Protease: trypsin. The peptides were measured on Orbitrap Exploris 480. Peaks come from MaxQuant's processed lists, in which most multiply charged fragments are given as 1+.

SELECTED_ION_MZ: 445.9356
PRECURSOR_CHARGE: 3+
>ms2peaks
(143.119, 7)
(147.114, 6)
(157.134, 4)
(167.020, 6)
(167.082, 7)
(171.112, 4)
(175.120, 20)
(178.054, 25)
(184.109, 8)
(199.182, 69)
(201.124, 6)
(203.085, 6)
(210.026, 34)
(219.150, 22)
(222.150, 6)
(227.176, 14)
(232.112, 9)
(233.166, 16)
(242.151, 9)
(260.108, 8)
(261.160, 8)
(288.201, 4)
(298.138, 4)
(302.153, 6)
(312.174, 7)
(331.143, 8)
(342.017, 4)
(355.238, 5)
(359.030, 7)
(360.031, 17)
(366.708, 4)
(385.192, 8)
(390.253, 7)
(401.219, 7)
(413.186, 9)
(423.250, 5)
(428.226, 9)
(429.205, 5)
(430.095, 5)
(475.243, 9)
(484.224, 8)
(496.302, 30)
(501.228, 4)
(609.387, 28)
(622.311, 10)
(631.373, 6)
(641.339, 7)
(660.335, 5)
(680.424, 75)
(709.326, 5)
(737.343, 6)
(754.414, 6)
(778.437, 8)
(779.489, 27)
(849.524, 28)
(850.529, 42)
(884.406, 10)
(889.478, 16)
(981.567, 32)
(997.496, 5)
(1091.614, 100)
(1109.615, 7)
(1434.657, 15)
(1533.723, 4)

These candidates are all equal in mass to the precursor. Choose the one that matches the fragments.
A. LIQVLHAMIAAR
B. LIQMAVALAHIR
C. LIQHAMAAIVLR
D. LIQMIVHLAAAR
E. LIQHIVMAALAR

Option: B; peptide: LIQMAVALAHIR.

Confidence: 0.99
Peak labels: 175.120 y1, 199.182 a2, 227.176 b2, 242.151 internal AVA, 288.201 y2, 302.153 internal MAV, 331.143 internal QMA, 355.238 b3, 390.253 y7^2, 496.302 y4, 609.387 y5, 680.424 y6, 779.489 y7, 850.529 y8, 981.567 y9, 1109.615 y10